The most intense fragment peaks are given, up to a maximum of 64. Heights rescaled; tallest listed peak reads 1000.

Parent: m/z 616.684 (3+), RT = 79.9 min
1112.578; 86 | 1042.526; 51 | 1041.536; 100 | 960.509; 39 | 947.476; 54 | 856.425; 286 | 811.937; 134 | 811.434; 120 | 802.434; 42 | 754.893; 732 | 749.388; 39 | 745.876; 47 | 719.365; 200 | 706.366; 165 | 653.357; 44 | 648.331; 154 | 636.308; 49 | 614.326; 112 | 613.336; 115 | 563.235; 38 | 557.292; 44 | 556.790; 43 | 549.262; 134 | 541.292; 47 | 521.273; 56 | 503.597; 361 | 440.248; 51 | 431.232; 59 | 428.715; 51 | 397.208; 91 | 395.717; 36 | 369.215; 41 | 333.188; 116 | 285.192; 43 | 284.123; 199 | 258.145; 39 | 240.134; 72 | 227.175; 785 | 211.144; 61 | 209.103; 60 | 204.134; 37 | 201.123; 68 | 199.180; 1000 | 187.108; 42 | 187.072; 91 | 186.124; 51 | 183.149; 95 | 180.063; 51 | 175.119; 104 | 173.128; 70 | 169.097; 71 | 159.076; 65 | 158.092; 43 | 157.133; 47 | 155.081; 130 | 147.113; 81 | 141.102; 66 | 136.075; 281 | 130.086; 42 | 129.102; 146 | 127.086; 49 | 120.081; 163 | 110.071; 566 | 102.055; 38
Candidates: {"LILPGELAK[Carbamidomethyl]HAVSEGTR": "90%"}
Molecular formula: C81H138N24O25; Intensity explained: 79%; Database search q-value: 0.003; Precursor neutral mass: 1847.030 Da
Identified fragments:
- 199.180: a2
- 227.175: b2
- 754.893: y14^2+
- 110.071: immonium H
- 503.597: y14^3+
- 856.425: y8
- 719.365: y7
- 284.123: internal PGE
- 706.366: y13^2+
- 648.331: y6
- 549.262: y5
- 811.937: y15^2+ isotope
- 155.081: internal PG
- 811.434: y15^2+
- 333.188: y3
- 613.336: y11^2+
- 175.119: y1
- 1041.536: y9
- 183.149: internal LP-CO
- 397.208: internal LPGE
- 187.072: internal GE
- 1112.578: y10
- 240.134: internal AVS-H2O
- 169.097: internal VS-H2O
- 159.076: internal GT
- 211.144: internal LP
- 209.103: internal HA
- 521.273: y9^2+
- 428.715: y8^2+
- 127.086: internal PG-CO
- 541.292: y15^3+
- 557.292: y10^2+ isotope
- 653.357: internal PGELAK[Carbamidomethyl]
- 556.790: y10^2+
- 158.092: y1-NH3
- 802.434: y15-H2O^2+
- 187.108: internal VS
- 258.145: internal AVS
- 102.055: immonium E

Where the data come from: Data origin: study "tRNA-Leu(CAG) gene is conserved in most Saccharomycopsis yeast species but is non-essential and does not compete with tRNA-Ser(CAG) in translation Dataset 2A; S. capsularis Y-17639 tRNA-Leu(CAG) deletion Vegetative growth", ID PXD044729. Sample origin: Saccharomycopsis capsularis. Experimental condition: strain: NRRL Y-17639; genotype: tRNA-Leu(CAG) deletion; material: cells; medium: YPD agar; time: 3 days vegetative growth. Proteins were subjected to digestion with trypsin. Run on Q Exactive, fragmented with HCD.